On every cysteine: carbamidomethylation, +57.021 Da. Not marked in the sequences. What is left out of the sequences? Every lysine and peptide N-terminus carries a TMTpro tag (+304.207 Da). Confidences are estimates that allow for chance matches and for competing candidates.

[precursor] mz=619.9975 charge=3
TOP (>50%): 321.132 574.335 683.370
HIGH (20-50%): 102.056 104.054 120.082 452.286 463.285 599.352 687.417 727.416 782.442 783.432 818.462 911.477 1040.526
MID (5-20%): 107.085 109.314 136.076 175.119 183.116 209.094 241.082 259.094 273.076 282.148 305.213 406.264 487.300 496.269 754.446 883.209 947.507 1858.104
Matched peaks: immonium E = 102.056, immonium M = 104.054, immonium Y = 136.076, y1 = 175.119, internal EE-H2O = 241.082, internal EE = 259.094, tag ion = 305.213, b1 = 406.264, b2 = 463.285, y4 = 487.300, y5 = 574.335, b4 = 683.370, y6 = 687.417, a5 = 754.446, b5 = 782.442, y7 = 818.462, b6 = 911.477, y8 = 947.507, b7 = 1040.526
Best candidate: TGYGVEEMISALQR [secure]
Chemical formula: C74[13C]7H133N19[15N]2O26S | Monoisotopic mass: 1856.9627 Da | Error: +4.3 ppm | Bonds covered: 10 of 13 | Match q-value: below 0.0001 | Protein: Nitric oxide-associated protein 1 (Noa1, Q9JJG9) | Position in protein: 322-335 | Neutral mass: 1856.971 Da

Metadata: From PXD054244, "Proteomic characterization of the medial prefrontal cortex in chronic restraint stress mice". Taxon: Mus musculus. The sample: material: medial prefrontal cortex. Peptides were produced with trypsin as the protease. Spectra from Orbitrap Fusion Lumos.